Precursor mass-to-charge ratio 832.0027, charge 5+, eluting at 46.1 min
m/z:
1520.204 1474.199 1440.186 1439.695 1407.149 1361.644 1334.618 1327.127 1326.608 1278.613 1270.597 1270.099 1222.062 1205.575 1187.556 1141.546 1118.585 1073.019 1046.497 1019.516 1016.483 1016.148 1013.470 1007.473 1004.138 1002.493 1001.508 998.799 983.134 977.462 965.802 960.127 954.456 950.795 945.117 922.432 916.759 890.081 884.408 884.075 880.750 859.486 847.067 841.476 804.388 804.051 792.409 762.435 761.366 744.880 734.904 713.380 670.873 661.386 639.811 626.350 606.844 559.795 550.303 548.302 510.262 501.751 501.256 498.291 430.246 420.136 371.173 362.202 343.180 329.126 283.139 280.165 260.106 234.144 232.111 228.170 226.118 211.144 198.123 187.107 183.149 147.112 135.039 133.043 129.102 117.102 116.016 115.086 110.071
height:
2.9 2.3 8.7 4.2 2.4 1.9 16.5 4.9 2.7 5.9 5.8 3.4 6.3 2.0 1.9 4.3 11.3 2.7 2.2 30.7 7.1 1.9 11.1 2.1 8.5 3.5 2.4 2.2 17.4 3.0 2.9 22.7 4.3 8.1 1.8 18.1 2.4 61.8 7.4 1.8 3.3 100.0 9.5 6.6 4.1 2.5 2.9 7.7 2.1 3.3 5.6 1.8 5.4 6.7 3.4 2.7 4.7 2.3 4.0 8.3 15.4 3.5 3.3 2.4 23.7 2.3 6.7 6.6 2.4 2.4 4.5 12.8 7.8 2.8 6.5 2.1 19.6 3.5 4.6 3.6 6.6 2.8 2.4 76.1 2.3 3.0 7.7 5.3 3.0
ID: PQGPQQRPPLLQQC[Carbamidomethyl]C[Carbamidomethyl]NELHQEEPLC[Carbamidomethyl]VC[Carbamidomethyl]PTLK[Carboxymethyl]GASK (moderate)
Interpreted peaks:
147.11 → y_1
234.14 → y_2
362.20 → y_4
548.30 → y_5
661.39 → y_6
762.44 → y_7
859.49 → y_8
430.25 → y_8++
1019.52 → y_9
510.26 → y_9++
1118.59 → y_10
559.80 → y_10++
1278.61 → y_11
639.81 → y_11++
744.88 → y_13++
226.12 → b_2
283.14 → b_3
792.41 → b_7
550.30 → b_10++
606.84 → b_11++
670.87 → b_12++
734.90 → b_13++
1016.48 → b_17++
1073.02 → b_18++
1141.55 → b_19++
761.37 → b_19+++
1205.58 → b_20++
804.05 → b_20+++
1270.10 → b_21++
847.07 → b_21+++
1334.62 → b_22++
890.08 → b_22+++
922.43 → b_23+++
1439.70 → b_24++
960.13 → b_24+++
1013.47 → b_25+++
1046.50 → b_26+++
129.10 → y_1-H2O
841.48 → y_8-H2O
1001.51 → y_9-H2O
1002.49 → y_9-NH3
501.26 → y_9-H2O++
501.75 → y_9-NH3++
1007.47 → b_17-H2O++
198.12 → a_2
183.15 → int(PL-CO)
211.14 → int(PL)
232.11 → int(C[Carbamidomethyl]V-CO)
260.11 → int(C[Carbamidomethyl]V)
371.17 → int(PLC[Carbamidomethyl])
420.14 → int(C[Carbamidomethyl]VC[Carbamidomethyl])
498.29 → int(PTLK[Carboxymethyl])
626.35 → int(PTLK[Carboxymethyl]GA)
110.07 → immonium H
133.04 → immonium C(cam)
804.39 → b_20+++ isotope
1270.60 → b_21++ isotope
1440.19 → b_24++ isotope

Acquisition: Conditions of this sample: organism: Brassica napus; material: rapeseed protein isolate; extract: alkaline extraction, acid precipitation, soluble at pH 7.2, ultrafiltration 3 kDa. Digested with trypsin. The fragmentation method was HCD, and the measurements were made on Orbitrap Exploris 480.